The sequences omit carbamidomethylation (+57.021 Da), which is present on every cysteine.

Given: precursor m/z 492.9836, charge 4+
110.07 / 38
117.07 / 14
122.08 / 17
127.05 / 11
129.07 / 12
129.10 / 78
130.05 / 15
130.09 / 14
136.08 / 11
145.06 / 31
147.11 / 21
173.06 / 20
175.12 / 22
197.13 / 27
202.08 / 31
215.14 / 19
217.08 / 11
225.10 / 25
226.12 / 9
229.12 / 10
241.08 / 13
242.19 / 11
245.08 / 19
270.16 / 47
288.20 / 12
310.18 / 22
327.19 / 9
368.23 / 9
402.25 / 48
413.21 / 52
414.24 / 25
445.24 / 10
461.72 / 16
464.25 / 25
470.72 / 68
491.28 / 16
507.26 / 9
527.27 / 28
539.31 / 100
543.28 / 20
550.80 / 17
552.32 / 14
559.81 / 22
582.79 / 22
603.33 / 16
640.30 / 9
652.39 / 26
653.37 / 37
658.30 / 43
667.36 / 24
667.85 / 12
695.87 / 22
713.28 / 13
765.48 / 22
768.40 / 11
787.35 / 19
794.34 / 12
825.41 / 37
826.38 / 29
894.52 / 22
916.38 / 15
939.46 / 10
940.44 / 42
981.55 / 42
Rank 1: KLGDEDEEIDGDTNKYK
Probability correct: 0.99
Modified residues: none
Chemical formula: C82H129N21O35
Precursor mass error: +4.7 ppm
Explained intensity: 40%
Taxon: Homo sapiens
Precursor neutral mass: 1967.905 Da
Order taken from the database: K1-L2, G3-D4, N14-K15
Fragment matches:
m/z 147.11: y1
m/z 310.18: y2
m/z 552.32: y4
m/z 653.37: y5
m/z 327.19: y5++
m/z 768.40: y6
m/z 825.41: y7
m/z 413.21: y7++
m/z 940.44: y8
m/z 470.72: y8++
m/z 527.27: y9++
m/z 242.19: b2
m/z 414.24: b4
m/z 543.28: b5
m/z 658.30: b6
m/z 787.35: b7
m/z 129.10: y1-H2O
m/z 130.09: y1-NH3
m/z 461.72: y8-H2O++
m/z 582.79: y10-H2O++
m/z 640.30: b6-H2O
m/z 507.26: int. TNKY
m/z 136.08: imm(Y)

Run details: In terms of species, the sample is from Homo sapiens. Tandem mass spectra were obtained by HCD.